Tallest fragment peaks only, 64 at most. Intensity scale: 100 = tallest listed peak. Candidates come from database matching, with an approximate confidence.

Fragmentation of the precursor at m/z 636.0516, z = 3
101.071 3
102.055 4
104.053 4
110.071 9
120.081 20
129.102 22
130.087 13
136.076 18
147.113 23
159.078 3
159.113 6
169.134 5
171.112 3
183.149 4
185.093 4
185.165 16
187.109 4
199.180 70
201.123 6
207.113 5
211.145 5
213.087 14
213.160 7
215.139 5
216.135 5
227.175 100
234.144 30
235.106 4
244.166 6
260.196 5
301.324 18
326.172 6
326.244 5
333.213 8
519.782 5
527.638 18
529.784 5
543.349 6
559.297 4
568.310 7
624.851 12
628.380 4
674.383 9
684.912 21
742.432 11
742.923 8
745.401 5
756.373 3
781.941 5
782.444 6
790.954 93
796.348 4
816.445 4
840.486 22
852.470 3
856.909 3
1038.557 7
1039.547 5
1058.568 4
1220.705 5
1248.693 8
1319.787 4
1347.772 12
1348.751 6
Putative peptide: LLVPDIQEIRVSPIVSK, probability 0.99
Molecular formula: C87H152N22O25
Mass error: +1.6 ppm
Matched intensity: 70%
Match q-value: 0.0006
Protein's organism: Mus musculus
Order taken from the database: Q7-S12, P13-I14
Peaks accounted for:
* 227.175 = b2
* 790.954 = y14 2+
* 199.180 = a2
* 234.144 = y2
* 147.113 = y1
* 840.486 = y15 2+
* 129.102 = y1-H2O
* 684.912 = y12 2+
* 527.638 = y14 3+
* 185.165 = internal-LV-CO
* 213.087 = internal-PD
* 130.087 = y1-NH3
* 742.432 = y13 2+
* 333.213 = y3
* 213.160 = internal-LV
* 159.113 = internal-VS-CO
* 782.444 = y14-NH3 2+
* 326.172 = internal-PDI
* 543.349 = y5
* 781.941 = y14-H2O 2+
* 326.244 = b3
* 211.145 = internal-PI
* 216.135 = y2-H2O
* 215.139 = y4-NH3 2+
* 102.055 = imm E
* 185.093 = internal-SP
* 628.380 = y11 2+
* 183.149 = internal-PI-CO
* 187.109 = internal-VS
* 101.071 = imm Q

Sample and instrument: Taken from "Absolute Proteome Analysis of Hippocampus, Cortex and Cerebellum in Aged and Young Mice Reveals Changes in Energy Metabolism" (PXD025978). The sample derives from Mus musculus. The sample: strain: C57BL/10J; extract: SDS lysate, MED FASP LysC and trypsin digest. Peptides were generated by digestion with trypsin. The peptide ions were fragmented by HCD; the mass spectrometer was Q Exactive HF.